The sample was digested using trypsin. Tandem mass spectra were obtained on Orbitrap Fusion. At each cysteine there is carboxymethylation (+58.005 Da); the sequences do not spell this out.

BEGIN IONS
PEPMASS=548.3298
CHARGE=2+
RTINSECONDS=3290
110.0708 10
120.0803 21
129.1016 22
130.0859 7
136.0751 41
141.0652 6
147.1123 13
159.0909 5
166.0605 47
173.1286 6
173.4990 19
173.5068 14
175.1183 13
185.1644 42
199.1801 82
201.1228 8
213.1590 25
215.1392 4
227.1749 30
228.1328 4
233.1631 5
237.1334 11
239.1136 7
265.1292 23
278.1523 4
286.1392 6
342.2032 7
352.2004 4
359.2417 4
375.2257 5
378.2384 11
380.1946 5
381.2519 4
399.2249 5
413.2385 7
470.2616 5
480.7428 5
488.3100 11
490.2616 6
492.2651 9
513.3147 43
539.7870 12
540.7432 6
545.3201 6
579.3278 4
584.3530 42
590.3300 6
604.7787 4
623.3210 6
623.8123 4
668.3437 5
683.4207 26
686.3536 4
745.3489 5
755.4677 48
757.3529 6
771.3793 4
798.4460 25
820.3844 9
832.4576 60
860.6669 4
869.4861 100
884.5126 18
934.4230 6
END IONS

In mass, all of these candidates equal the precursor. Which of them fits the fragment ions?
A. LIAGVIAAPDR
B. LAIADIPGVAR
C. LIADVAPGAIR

C
How many b and y ions match? 4 for A, 2 for B and 9 for C.

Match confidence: very strong, 99%
Assigned peaks: 175.12 [y1+]; 359.24 [y3+]; 513.31 [y5+]; 584.35 [y6+]; 683.42 [y7+]; 798.45 [y8+]; 869.49 [y9+]; 227.17 [b2+]; 413.24 [b4+]; 199.18 [a2+]; 286.14 [ADV internal]; 399.22 [IADV internal]